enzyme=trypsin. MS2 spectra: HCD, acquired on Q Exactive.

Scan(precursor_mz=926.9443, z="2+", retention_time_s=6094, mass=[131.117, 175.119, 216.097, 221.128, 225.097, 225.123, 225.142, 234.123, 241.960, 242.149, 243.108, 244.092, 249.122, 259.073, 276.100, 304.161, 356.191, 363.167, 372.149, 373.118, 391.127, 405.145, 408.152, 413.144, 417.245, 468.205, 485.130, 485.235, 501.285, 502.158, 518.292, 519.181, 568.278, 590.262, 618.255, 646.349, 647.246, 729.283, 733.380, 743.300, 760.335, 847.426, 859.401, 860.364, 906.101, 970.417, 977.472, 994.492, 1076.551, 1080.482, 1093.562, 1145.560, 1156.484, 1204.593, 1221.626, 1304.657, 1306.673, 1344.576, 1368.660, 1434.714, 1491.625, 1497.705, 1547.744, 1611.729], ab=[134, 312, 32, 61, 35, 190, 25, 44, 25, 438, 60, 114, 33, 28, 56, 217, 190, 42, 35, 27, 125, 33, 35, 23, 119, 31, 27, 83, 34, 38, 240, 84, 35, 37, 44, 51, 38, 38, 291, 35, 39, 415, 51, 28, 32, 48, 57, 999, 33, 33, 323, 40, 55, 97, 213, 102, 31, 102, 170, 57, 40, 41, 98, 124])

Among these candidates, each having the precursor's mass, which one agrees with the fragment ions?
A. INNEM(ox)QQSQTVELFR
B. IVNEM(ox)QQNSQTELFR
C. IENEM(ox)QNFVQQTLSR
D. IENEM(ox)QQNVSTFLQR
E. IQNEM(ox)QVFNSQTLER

Option E: IQNEM(ox)QVFNSQTLER.

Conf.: very strong
Explained peaks:
  994.492 y8+
  242.149 b2+
  847.426 y7+
  1093.562 y9+
  175.119 y1+
  733.380 y6+
  518.292 y4+
  304.161 y2+
  1221.626 y10+
  225.123 b2-NH3+
  356.191 b3+
  1368.660 y11+
  391.127 internal-NEM(ox)
  1611.729 y13+
  417.245 y3+
  244.092 internal-NE
  1304.657 y11-CH4SO+
  1547.744 y13-CH4SO+
  1204.593 y10-NH3+
  485.235 b4+
  243.108 internal-QN
  977.472 y8-NH3+
  276.100 internal-M(ox)Q
  646.349 y5+
  859.401 b7+
  1497.705 y12+
  760.335 b6+
  743.300 b6-NH3+
  372.149 internal-QNE
  405.145 internal-EM(ox)Q
  216.097 internal-SQ
  468.205 b4-NH3+
  373.118 internal-NEM(ox)-H2O